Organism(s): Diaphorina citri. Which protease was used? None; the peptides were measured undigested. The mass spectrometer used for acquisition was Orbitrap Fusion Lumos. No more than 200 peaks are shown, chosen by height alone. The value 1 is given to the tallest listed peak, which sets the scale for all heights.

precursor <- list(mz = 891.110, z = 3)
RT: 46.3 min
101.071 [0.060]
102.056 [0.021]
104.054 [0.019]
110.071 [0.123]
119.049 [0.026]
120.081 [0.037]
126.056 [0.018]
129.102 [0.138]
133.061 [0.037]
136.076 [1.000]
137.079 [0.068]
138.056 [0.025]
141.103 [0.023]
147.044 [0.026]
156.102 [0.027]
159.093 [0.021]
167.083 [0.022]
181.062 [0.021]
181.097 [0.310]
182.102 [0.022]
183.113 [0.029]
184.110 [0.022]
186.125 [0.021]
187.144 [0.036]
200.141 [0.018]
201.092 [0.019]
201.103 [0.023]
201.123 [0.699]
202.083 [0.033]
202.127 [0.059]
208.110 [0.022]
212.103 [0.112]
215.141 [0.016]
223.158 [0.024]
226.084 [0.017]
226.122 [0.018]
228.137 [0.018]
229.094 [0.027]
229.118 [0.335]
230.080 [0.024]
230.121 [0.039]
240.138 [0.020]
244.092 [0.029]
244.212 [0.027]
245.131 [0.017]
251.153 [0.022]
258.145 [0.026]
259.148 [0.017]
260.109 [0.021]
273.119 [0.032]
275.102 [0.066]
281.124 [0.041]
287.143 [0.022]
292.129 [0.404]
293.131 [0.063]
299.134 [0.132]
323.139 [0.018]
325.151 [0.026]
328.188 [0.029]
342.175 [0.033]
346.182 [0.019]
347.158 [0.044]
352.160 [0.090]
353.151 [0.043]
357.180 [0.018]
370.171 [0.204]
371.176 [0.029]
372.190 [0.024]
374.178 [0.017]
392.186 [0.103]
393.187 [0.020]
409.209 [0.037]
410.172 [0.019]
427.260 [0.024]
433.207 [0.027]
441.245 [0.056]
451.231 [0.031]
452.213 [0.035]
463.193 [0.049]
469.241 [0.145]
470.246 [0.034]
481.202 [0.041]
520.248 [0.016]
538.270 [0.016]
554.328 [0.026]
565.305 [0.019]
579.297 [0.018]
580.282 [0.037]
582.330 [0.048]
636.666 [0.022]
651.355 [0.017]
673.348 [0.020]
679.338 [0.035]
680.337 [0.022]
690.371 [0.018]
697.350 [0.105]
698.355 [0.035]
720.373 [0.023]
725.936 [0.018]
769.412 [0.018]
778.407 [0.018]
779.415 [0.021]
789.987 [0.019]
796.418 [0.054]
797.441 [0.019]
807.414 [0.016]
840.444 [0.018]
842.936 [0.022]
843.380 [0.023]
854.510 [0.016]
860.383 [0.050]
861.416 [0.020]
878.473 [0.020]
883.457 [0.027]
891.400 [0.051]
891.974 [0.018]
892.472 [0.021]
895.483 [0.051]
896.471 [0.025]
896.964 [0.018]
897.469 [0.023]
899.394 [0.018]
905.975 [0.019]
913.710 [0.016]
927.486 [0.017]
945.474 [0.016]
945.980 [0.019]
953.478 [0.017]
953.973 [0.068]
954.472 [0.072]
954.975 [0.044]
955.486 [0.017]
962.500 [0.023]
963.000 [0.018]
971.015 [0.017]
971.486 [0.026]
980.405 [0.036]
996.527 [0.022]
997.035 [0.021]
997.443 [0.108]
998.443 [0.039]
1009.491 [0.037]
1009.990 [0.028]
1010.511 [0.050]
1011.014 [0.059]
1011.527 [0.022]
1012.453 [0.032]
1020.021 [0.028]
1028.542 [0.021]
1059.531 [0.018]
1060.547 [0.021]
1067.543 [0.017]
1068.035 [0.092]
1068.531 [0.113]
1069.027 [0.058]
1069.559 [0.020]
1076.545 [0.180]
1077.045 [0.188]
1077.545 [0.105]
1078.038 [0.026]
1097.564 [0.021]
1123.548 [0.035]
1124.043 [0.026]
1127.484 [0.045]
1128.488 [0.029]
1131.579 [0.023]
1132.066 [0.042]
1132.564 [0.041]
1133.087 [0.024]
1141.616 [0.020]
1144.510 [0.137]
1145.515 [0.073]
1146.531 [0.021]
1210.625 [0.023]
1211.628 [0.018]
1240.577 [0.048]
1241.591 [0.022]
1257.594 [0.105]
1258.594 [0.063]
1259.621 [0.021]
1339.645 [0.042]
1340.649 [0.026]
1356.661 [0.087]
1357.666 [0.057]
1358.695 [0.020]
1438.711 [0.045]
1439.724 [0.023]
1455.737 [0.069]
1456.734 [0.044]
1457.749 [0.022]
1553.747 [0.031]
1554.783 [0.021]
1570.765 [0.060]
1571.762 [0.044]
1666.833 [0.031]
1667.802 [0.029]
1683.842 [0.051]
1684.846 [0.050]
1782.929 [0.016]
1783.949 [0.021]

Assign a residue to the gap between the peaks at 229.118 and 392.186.
The interval measures 163.068 and matches tyrosine (Y), residue mass 163.063.

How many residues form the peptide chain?
23 amino acid residues.

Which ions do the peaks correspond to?
133.06 y1 | 860.38 y7 | 997.44 y8 | 1144.51 y9 | 1257.59 y10 | 1356.66 y11 | 1455.74 y12 | 1570.77 y13 | 1683.84 y14 | 927.49 y16²⁺ | 1076.55 y19²⁺ | 229.12 b2 | 392.19 b3 | 342.18 y3-H2O | 1127.48 y9-NH3 | 1240.58 y10-NH3 | 1339.65 y11-NH3 | 1438.71 y12-NH3 | 1553.75 y13-NH3 | 1067.54 y19-H2O²⁺ | 1068.04 y19-NH3²⁺ | 1132.07 y20-NH3²⁺ | 201.12 a2 | 202.08 int NS | 212.10 int PN | 229.09 int NN | 258.15 int SAV | 273.12 int NSA | 281.12 int PNS-H2O | 292.13 int YQ | 299.13 int PNS | 328.19 int VLD | 370.17 int PNSA | 372.19 int NSAV | 469.24 int PNSAV | 101.07 Q immonium | 110.07 H immonium | 120.08 F immonium | 136.08 Y immonium | 137.08 Y immonium M+1 | 202.13 a2 M+1 | 230.12 b2 M+1 | 293.13 int YQ M+1 | 371.18 int PNSA M+1 | 393.19 b3 M+1 | 470.25 int PNSAV M+1 | 998.44 y8 M+1 | 1068.53 y19-NH3²⁺ M+1 | 1069.03 y19-NH3²⁺ M+2 | 1077.05 y19²⁺ M+1 | 1077.55 y19²⁺ M+2 | 1078.04 y19²⁺ M+3 | 1128.49 y9-NH3 M+1 | 1132.56 y20-NH3²⁺ M+1 | 1145.52 y9 M+1 | 1258.59 y10 M+1 | 1340.65 y11-NH3 M+1 | 1357.67 y11 M+1 | 1439.72 y12-NH3 M+1 | 1456.73 y12 M+1 | 1457.75 y12 M+2 | 1571.76 y13 M+1 | 1684.85 y14 M+1

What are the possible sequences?
1. DIYQPNSAVLDVVIFHRDDNNIN [99%]

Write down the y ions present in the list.
y1, y7, y8, y9, y10, y11, y12, y13, y14, y16 and y19.

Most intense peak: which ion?
m/z 136.076: Y immonium, the immonium ion of tyrosine.

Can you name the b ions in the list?
b2 and b3.

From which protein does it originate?
Allergen Cr-PI (LOC103514781, A0A1S4EI64), residues 994 to 1016.